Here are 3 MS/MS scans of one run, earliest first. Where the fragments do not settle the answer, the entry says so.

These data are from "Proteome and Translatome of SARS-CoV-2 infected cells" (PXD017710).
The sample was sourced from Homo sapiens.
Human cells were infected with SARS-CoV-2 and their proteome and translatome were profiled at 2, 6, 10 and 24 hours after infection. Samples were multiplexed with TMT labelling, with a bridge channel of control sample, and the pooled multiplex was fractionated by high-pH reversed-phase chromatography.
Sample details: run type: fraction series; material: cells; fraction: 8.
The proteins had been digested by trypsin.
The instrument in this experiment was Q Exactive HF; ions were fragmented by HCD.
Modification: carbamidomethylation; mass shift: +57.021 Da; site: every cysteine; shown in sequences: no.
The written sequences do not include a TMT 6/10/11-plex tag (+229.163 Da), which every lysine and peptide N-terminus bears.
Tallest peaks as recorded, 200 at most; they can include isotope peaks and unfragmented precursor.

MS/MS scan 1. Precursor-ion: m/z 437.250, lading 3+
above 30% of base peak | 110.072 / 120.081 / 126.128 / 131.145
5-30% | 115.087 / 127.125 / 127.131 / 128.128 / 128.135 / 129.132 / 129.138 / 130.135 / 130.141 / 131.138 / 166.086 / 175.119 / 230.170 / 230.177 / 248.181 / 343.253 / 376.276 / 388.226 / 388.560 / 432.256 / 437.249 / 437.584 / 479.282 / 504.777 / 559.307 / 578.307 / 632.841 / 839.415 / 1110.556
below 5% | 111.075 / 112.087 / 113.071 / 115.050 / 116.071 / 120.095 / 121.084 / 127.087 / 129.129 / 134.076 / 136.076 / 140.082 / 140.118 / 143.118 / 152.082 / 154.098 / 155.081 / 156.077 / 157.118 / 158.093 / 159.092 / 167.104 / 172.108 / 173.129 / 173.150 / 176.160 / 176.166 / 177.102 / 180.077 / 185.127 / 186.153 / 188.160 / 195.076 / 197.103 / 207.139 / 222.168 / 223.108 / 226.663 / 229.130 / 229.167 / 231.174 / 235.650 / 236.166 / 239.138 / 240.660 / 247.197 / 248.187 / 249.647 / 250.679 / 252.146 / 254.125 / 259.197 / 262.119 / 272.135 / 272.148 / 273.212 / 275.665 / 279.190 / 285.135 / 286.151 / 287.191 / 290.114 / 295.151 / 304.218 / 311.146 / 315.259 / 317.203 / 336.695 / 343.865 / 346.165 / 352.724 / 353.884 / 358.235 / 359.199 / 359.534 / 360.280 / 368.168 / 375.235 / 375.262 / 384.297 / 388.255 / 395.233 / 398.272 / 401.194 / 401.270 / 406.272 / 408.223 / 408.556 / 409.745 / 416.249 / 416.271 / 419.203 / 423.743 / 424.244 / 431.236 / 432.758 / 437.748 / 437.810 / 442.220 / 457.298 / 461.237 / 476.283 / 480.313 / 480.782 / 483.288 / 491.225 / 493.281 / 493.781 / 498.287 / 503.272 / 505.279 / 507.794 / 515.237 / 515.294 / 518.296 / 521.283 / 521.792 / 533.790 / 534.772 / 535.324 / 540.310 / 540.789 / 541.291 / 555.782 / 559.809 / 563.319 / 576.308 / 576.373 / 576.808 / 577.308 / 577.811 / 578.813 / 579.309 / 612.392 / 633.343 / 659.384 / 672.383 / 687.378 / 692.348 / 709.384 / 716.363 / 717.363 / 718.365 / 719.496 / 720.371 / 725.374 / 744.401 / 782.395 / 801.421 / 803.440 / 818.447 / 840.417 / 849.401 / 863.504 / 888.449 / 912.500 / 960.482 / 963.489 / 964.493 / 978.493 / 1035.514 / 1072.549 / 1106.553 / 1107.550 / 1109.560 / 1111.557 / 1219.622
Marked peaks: none made
Possible identities: unassigned

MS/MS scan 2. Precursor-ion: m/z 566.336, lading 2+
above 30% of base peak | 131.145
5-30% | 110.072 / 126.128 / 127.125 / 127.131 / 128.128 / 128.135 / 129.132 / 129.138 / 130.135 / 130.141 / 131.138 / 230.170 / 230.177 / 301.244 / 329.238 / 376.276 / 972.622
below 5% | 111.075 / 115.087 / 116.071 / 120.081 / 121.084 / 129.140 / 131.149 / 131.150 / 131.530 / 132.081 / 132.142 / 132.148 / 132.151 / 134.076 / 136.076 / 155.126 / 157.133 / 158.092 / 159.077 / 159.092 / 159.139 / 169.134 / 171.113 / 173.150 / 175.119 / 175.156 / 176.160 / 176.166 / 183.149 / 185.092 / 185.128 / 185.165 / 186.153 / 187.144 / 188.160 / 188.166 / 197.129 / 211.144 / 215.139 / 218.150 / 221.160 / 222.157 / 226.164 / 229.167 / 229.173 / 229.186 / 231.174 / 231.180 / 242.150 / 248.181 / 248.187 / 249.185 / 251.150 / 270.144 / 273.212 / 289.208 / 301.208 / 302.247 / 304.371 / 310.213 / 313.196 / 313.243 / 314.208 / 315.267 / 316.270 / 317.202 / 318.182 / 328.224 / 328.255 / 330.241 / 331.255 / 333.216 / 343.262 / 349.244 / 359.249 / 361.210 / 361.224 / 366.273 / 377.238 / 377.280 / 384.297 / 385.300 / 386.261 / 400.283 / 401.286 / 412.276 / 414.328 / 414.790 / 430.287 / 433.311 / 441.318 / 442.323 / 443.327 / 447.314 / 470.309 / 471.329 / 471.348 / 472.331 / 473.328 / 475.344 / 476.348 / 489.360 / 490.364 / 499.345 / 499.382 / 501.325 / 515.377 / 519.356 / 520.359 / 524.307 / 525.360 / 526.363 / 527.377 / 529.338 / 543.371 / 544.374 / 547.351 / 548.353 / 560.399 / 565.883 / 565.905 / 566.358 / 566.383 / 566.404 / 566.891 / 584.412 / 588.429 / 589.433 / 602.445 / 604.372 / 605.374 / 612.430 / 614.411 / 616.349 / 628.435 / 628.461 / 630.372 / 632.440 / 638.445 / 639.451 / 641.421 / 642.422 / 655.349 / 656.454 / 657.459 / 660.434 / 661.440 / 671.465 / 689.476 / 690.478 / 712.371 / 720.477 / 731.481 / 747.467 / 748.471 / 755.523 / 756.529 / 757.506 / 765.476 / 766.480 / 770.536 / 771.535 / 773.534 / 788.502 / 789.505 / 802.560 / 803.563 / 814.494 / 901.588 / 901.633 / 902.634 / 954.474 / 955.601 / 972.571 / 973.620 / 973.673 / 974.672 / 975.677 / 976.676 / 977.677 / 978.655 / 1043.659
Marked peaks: none made
Possible identities: no confident match

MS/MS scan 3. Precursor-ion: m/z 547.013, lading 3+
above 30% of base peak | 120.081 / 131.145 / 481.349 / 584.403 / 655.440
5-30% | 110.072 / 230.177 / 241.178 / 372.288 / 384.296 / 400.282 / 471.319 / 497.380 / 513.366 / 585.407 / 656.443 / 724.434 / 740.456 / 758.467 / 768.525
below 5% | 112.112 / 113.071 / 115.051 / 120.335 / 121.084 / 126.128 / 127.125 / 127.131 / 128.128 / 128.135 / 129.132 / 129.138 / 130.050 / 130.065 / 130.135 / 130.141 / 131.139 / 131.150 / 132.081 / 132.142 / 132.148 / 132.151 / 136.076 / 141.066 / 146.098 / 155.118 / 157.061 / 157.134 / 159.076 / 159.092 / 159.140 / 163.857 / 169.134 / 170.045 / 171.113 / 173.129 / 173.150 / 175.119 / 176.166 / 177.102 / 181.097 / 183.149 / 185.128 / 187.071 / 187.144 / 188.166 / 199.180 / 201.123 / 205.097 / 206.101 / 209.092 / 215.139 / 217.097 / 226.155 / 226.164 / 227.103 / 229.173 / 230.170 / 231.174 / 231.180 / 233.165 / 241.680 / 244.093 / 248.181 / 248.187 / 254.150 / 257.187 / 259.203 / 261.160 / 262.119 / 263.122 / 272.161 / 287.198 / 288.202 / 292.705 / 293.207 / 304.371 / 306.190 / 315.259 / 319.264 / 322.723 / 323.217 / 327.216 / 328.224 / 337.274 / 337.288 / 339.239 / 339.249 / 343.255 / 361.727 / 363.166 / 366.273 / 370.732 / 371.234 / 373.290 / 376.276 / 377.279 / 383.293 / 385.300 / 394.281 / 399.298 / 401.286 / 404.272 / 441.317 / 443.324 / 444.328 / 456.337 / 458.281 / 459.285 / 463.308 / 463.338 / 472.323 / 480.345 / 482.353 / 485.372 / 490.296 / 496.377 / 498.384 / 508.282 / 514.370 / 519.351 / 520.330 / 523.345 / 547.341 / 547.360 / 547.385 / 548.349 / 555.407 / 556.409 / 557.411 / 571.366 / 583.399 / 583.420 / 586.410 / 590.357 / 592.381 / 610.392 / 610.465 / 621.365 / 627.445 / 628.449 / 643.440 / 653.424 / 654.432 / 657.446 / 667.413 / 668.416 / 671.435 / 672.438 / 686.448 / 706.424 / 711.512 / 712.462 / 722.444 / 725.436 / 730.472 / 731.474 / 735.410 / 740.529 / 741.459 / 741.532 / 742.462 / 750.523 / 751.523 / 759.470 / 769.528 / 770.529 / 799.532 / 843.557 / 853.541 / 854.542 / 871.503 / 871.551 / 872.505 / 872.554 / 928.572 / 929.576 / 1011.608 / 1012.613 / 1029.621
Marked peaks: none made
Possible identities: unassigned